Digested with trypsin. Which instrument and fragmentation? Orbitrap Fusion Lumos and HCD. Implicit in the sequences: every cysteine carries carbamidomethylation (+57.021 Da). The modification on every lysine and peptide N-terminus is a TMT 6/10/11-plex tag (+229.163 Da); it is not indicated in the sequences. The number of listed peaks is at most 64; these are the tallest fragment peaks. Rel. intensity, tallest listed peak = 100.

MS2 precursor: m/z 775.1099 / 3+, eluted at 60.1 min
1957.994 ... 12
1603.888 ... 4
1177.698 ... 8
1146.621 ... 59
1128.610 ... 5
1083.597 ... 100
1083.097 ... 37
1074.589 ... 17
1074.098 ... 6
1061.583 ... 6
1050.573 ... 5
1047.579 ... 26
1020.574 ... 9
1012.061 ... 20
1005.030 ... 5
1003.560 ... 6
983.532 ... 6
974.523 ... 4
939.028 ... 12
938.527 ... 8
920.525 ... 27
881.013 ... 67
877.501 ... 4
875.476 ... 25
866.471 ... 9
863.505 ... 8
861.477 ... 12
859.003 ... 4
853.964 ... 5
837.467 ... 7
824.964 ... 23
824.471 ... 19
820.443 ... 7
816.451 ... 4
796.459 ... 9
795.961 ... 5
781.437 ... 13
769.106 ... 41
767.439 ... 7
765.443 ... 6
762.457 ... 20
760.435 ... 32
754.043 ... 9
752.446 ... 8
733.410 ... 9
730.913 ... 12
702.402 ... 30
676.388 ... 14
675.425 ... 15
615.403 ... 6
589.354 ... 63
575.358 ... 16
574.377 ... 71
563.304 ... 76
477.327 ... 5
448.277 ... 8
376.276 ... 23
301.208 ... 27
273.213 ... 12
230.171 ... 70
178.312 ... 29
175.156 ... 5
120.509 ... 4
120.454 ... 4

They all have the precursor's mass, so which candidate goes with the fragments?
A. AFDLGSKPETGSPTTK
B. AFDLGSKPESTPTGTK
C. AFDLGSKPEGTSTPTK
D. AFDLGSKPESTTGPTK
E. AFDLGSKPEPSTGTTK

C fits best.

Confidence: almost certain, 99%
Explained peaks:
ion	m/z
whole tag	230.171
a1	273.213
b1	301.208
y1	376.276
b2	448.277
y2	477.327
b3	563.304
y3	574.377
b7^2	589.354
int LGSK	615.403
y4	675.425
b4	676.388
b9^2	702.402
b10^2	730.913
b5	733.410
y10^2	752.446
y5	762.457
p-H2O^3	769.106
b11^2	781.437
y11^2	795.961
y11^2 isotope	796.459
b6	820.443
y12^2	824.471
y6	863.505
b13-H2O^2	866.471
b13^2	875.476
y13^2	881.013
y7	920.525
y14^2	938.527
y14^2 isotope	939.028
b15^2	974.523
y15^2	1012.061
y9-H2O	1128.610
y9	1146.621
b7	1177.698